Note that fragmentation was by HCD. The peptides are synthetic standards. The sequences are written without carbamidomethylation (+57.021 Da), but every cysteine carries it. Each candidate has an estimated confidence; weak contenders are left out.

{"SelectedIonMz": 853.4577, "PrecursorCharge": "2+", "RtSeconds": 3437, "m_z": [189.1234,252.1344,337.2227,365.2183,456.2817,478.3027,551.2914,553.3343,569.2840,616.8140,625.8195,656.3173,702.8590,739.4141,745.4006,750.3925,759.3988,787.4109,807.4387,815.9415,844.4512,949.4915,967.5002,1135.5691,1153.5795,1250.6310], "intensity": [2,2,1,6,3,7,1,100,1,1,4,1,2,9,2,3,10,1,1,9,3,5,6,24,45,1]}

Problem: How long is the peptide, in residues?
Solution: The peptide has 15 residues.

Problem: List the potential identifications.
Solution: EPWRSPTLWPPGLLG (99%)

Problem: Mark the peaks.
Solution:
- y2+, 189.12
- y5+, 456.28
- y6+, 553.33
- y7+, 739.41
- b4+, 569.28
- b5+, 656.32
- b8+, 967.50
- b9+, 1153.58
- b10+, 1250.63
- b10++, 625.82
- b12++, 702.86
- b13++, 759.40
- b14++, 815.94
- b8-H2O+, 949.49
- b9-H2O+, 1135.57
- b10-H2O++, 616.81
- b13-H2O++, 750.39
- prec-H2O++, 844.45
- int(PPG), 252.13
- int(PPGL), 365.22
- int(PPGLL), 478.30

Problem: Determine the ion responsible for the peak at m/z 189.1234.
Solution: Peak m/z 189.1234 -> y2+: the last 2 residues (LG), charge 1+.

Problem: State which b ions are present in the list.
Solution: b4, b5, b8, b9, b10, b12, b13 and b14.

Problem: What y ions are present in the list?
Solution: y2, y5, y6 and y7.